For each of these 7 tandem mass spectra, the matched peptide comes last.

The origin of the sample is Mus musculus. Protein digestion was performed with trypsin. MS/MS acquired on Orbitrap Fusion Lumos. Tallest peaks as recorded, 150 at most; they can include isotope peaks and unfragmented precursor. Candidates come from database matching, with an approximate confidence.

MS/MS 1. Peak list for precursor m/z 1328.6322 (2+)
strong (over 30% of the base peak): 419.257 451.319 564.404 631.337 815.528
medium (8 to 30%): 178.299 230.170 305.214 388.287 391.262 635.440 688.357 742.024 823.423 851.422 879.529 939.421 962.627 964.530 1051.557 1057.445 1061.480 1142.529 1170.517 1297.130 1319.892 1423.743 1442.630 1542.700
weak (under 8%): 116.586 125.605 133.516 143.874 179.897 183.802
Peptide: [+304.2071]-NPDGYC[+45.9877]GLGGTGVSC[+45.9877]PM[+15.9949]AIK[+304.2071] [highly likely]
Protein: Mitochondrial peptide methionine sulfoxide reductase (Msra, Q9D6Y7)
Protein's organism: Mus musculus
Matched peaks:
451.319: y1+
564.404: y2+
635.440: y3+
879.529: y5+
419.257: b1+
631.337: b3+
688.357: b4+
851.422: b5+
1057.445: b7+
1170.517: b8+
1442.630: b12+
815.528: y5-CH4SO+
964.530: y6-CH4SO+
1051.557: y7-CH4SO+
391.262: a1+
823.423: a5+
1142.529: a8+
305.214: whole tag

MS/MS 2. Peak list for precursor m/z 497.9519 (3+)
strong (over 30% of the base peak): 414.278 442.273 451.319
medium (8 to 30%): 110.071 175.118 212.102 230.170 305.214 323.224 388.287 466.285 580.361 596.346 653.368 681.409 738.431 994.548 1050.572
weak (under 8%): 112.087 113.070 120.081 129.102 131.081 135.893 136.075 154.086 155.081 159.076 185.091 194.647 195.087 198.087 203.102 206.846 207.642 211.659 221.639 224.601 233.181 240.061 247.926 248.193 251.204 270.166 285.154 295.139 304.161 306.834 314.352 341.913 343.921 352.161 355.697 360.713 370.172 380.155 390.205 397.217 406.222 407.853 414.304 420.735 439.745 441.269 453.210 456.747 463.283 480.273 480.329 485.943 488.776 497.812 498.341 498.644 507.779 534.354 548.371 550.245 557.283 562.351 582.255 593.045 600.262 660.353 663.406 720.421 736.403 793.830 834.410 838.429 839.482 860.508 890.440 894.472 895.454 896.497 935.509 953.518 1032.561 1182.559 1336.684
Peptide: [TMTpro]-HPGGTGTEK[TMTpro] [almost certain]
Elemental formula: C52[13C]14H108N14[15N]4O20
Calculated monoisotopic mass: 1490.8338 Da
Bond coverage: 8 of 8
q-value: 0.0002
Protein: Mucolipin-1 (Mcoln1, Q99J21)
Protein's organism: Mus musculus
Residues the ladder does not order: none
Matched peaks:
451.319: y1+
580.361: y2+
681.409: y3+
738.431: y4+
839.482: y5+
896.497: y6+
953.518: y7+
1050.572: y8+
442.273: b1+
221.639: b1++
270.166: b2++
596.346: b3+
653.368: b4+
406.222: b6++
456.747: b7++
562.351: y2-H2O+
720.421: y4-H2O+
360.713: y4-H2O++
439.745: y6-H2O++
935.509: y7-H2O+
1032.561: y8-H2O+
736.403: b5-H2O+
397.217: b6-H2O++
894.472: b7-H2O+
414.278: a1+
131.081: internal-GT-CO
155.081: internal-PG
159.076: internal-GT
212.102: internal-PGG
370.172: internal-PGGTG
110.071: imm. H
305.214: whole tag

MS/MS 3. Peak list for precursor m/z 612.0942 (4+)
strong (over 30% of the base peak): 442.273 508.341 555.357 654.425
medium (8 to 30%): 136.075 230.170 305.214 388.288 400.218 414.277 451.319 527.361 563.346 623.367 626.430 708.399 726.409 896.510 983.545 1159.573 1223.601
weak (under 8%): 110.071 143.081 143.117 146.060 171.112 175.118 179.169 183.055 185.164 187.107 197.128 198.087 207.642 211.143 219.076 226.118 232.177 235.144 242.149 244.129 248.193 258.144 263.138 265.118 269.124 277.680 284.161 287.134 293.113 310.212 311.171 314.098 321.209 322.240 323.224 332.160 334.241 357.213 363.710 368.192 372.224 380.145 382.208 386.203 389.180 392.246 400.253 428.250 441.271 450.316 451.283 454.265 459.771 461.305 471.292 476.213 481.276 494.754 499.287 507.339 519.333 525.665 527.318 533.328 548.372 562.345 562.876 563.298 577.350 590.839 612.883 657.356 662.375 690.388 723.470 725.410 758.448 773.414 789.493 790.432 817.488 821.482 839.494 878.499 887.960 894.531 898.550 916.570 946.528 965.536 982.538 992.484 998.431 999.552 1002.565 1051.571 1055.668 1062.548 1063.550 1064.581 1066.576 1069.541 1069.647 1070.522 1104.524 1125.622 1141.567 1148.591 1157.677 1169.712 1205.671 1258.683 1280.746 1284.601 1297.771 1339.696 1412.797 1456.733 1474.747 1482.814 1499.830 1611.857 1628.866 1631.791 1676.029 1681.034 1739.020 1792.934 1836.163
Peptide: [TMTpro]-HLVYESDQNK[TMTpro]DGK[TMTpro] [almost certain]
Elemental formula: C89[13C]21H176N22[15N]6O33
Calculated monoisotopic mass: 2444.3481 Da
Bond coverage: 12 of 12
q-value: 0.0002
Protein: Calumenin (Calu, O35887)
Protein's organism: Mus musculus
Residues the ladder does not order: none
Matched peaks:
451.319: y1+
508.341: y2+
623.367: y3+
1055.668: y4+
1169.712: y5+
1297.771: y6+
1412.797: y7+
1499.830: y8+
1628.866: y9+
442.273: b1+
555.357: b2+
654.425: b3+
817.488: b4+
946.528: b5+
1148.591: b7+
519.333: y4-H2O++
1280.746: y6-NH3+
1482.814: y8-NH3+
1611.857: y9-NH3+
887.960: y10-NH3++
414.277: a1+
527.361: a2+
626.430: a3+
789.493: a4+
235.144: internal-VY-CO
263.138: internal-VY
265.118: internal-YE-CO
293.113: internal-YE
380.145: internal-YES
662.375: internal-NK[TMTpro]D
790.432: internal-DQNK[TMTpro]
110.071: imm. H
136.075: imm. Y
305.214: whole tag

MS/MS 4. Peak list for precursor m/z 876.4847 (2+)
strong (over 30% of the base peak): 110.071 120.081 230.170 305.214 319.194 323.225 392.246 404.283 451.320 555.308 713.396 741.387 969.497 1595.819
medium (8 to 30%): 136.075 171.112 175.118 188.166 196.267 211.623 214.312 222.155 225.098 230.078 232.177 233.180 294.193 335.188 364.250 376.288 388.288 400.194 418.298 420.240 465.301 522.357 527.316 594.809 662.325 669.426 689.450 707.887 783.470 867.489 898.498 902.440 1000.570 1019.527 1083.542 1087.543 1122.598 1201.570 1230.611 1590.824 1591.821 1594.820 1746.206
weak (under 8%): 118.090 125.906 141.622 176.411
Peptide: [TMTpro]-SYWLDNFAK[TMTpro] [almost certain]
Elemental formula: C71[13C]14H124N14[15N]4O21
Calculated monoisotopic mass: 1750.9540 Da
Bond coverage: 8 of 8
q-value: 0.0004
Protein: Mitochondrial adenyl nucleotide antiporter SLC25A24 (Slc25a24, Q8BMD8)
Protein's organism: Mus musculus
Residues the ladder does not order: none
Matched peaks:
451.320: y1+
522.357: y2+
669.426: y3+
783.470: y4+
898.498: y5+
392.246: b1+
555.308: b2+
741.387: b3+
969.497: b5+
1083.542: b6+
1230.611: b7+
364.250: a1+
527.316: a2+
713.396: a3+
120.081: imm. F
136.075: imm. Y
305.214: whole tag

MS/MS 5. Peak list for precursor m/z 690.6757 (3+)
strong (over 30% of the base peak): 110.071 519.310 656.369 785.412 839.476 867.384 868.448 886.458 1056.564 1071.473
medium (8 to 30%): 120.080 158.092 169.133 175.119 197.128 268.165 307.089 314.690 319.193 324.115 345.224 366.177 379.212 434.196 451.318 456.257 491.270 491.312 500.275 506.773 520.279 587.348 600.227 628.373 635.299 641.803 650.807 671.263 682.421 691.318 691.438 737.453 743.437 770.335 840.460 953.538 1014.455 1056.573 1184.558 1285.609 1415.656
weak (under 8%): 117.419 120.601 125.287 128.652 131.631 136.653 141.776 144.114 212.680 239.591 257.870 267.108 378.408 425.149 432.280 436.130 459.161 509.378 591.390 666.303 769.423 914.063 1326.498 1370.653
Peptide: [+304.2071]-DVHETLGFPVAFEC[+45.9877]R [highly likely]
Protein: Titin (Ttn, A2ASS6)
Protein's organism: Mus musculus
Matched peaks:
175.119: y1+
324.115: y2+
600.227: y4+
671.263: y5+
770.335: y6+
867.384: y7+
434.196: y7++
1014.455: y8+
1071.473: y9+
1184.558: y10+
1285.609: y11+
519.310: b2+
656.369: b3+
785.412: b4+
886.458: b5+
500.275: b6++
1056.564: b7+
158.092: y1-NH3+
307.089: y2-NH3+
436.130: y3-NH3+
868.448: b5-H2O+
491.270: b6-H2O++
491.312: a2+
628.373: a3+
169.133: internal-PV-CO
197.128: internal-PV
267.108: internal-HE
268.165: internal-PVA
366.177: internal-VHE
110.071: imm. H
120.080: imm. F

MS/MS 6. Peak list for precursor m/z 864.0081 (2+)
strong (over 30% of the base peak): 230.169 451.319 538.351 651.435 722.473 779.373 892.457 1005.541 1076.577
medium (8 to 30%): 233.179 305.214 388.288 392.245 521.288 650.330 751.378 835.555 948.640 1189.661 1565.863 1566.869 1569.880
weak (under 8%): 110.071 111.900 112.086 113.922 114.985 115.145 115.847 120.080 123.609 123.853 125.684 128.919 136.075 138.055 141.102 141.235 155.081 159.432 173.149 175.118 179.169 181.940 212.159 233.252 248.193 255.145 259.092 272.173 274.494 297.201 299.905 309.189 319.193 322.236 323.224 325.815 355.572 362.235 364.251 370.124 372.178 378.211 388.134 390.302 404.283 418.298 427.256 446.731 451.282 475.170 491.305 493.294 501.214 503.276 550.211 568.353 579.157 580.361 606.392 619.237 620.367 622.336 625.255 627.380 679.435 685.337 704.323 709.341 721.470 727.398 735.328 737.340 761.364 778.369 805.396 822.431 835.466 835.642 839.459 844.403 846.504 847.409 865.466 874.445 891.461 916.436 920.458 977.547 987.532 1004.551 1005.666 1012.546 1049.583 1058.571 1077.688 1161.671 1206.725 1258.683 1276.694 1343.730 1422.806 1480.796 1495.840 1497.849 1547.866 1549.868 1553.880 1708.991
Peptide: [TMTpro]-SEEEILAISK[TMTpro] [almost certain]
Elemental formula: C64[13C]14H133N13[15N]4O25
Calculated monoisotopic mass: 1726.0010 Da
Bond coverage: 9 of 9
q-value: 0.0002
Protein: Carboxylic ester hydrolase (Ces2g, E9PV38)
Protein's organism: Mus musculus
Residues the ladder does not order: none
Matched peaks:
451.319: y1+
538.351: y2+
651.435: y3+
722.473: y4+
835.555: y5+
948.640: y6+
1077.688: y7+
1206.725: y8+
392.245: b1+
521.288: b2+
650.330: b3+
779.373: b4+
892.457: b5+
1005.541: b6+
1076.577: b7+
1189.661: b8+
1276.694: b9+
503.276: b2-H2O+
761.364: b4-H2O+
874.445: b5-H2O+
987.532: b6-H2O+
1058.571: b7-H2O+
1258.683: b9-H2O+
364.251: a1+
493.294: a2+
622.336: a3+
751.378: a4+
977.547: a6+
1161.671: a8+
259.092: internal-EE
370.124: internal-EEE-H2O
372.178: internal-EEI
388.134: internal-EEE
427.256: internal-EILA
501.214: internal-EEEI
305.214: whole tag

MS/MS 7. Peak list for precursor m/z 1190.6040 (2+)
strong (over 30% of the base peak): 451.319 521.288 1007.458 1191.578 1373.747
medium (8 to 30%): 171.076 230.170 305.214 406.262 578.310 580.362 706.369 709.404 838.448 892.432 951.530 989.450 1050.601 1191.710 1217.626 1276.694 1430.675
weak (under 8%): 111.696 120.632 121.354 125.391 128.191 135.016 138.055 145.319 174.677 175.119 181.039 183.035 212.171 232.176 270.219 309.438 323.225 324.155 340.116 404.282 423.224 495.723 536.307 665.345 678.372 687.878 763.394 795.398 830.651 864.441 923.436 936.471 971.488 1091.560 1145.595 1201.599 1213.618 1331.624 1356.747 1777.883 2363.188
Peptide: [TMTpro]-TDGQGEDPPEVLEEEK[TMTpro] [almost certain]
Elemental formula: C89[13C]14H164N20[15N]4O39
Calculated monoisotopic mass: 2379.1939 Da
Bond coverage: 14 of 15
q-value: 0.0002
Protein: Immunity-related GTPase family Q protein (Irgq, Q8VIM9)
Protein's organism: Mus musculus
Residues the ladder does not order: P9-E10
Matched peaks:
451.319: y1+
580.362: y2+
709.404: y3+
838.448: y4+
951.530: y5+
1050.601: y6+
1276.694: y8+
1373.747: y9+
406.262: b1+
521.288: b2+
578.310: b3+
706.369: b4+
763.394: b5+
892.432: b6+
1007.458: b7+
678.372: y9-H2O++
989.450: b7-H2O+
864.441: a6+
324.155: internal-PPE
423.224: internal-PPEV
536.307: internal-PPEVL
665.345: internal-PPEVLE
305.214: whole tag